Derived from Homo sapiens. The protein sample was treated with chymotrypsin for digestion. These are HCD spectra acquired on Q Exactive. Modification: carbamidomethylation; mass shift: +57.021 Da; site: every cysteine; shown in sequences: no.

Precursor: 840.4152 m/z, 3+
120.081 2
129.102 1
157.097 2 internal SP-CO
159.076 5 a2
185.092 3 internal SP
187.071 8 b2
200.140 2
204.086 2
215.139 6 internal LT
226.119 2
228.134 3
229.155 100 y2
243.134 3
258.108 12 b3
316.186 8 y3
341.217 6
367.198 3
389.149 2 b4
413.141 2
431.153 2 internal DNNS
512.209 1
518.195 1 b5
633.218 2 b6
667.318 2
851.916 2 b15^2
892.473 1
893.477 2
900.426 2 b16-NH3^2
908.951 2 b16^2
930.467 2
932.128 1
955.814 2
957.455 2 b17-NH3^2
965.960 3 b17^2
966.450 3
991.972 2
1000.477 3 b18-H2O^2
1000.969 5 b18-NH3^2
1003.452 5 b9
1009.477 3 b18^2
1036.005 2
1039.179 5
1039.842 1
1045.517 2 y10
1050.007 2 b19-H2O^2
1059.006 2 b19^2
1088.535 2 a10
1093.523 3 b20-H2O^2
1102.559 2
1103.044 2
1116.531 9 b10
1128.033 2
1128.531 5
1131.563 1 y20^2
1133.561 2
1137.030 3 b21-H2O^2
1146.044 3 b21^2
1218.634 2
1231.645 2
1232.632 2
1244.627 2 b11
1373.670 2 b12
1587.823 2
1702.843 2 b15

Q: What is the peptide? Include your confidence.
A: DAAMEDLTRLKETIDNNSVSSPL
Probability: 99%
Close rivals: -

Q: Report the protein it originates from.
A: Eukaryotic translation initiation factor 3 subunit E (EIF3E, P60228), residues 183 to 205.

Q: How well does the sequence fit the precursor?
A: Since the calculated m/z is 840.4146, the error works out to +0.7 ppm.

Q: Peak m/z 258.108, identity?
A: m/z 258.108 is labelled b3, which refers to the first 3 residues (DAA), charge 1+.

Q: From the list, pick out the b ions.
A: b2, b3, b4, b5, b6, b9, b10, b11, b12, b15, b16, b17, b18, b19 and b21.